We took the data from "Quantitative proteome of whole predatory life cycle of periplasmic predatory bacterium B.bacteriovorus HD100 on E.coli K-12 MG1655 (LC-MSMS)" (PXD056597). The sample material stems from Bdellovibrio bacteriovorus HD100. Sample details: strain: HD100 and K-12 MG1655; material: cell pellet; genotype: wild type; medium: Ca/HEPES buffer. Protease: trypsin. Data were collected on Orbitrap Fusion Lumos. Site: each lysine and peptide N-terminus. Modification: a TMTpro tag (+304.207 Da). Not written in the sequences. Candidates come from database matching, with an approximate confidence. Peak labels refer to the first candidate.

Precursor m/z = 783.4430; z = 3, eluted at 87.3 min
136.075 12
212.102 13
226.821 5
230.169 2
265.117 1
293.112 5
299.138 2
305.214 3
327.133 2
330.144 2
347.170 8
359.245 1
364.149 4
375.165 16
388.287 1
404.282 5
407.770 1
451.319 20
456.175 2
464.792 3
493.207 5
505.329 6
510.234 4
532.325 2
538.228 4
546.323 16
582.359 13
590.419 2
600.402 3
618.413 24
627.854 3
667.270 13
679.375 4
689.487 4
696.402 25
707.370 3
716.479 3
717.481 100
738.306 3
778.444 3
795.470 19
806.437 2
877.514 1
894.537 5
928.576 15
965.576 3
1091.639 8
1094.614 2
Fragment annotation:
| m/z | ion |
|---|---|
| 136.08 | immonium Y |
| 212.10 | internal-PN |
| 265.12 | internal-YE-CO |
| 293.11 | internal-YE |
| 299.14 | internal-YY-CO |
| 305.21 | tag ion |
| 327.13 | internal-YY |
| 364.15 | internal-YEA |
| 375.17 | internal-PNY |
| 404.28 | b1+ |
| 451.32 | y1+ |
| 456.18 | internal-YYE |
| 505.33 | b2+ |
| 538.23 | internal-PNYY |
| 582.36 | y2+ |
| 590.42 | a3+ |
| 600.40 | b3-H2O+ |
| 618.41 | b3+ |
| 667.27 | internal-PNYYE |
| 679.38 | y3-NH3+ |
| 689.49 | a4+ |
| 696.40 | y3+ |
| 717.48 | b4+ |
| 738.31 | internal-PNYYEA |
| 778.44 | y4-NH3+ |
| 795.47 | y4+ |
| 877.51 | y5-NH3+ |
| 894.54 | y5+ |
| 928.58 | b6+ |
| 965.58 | y6+ |
| 1091.64 | b7+ |
| 1094.61 | y7+ |
Candidate: VTLVPNYYEAVVNMK [very high]
PTMs: only the fixed ones
Chemical formula: C96[13C]14H176N20[15N]4O29S
Matched intensity: 85%
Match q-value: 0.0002
Protein: peptidylprolyl isomerase (ppiD, Q6MRQ5)
Protein positions: 188-202
Taxon: Bdellovibrio bacteriovorus
Precursor neutral mass: 2347.307 Da
Order taken from the database: P5-N6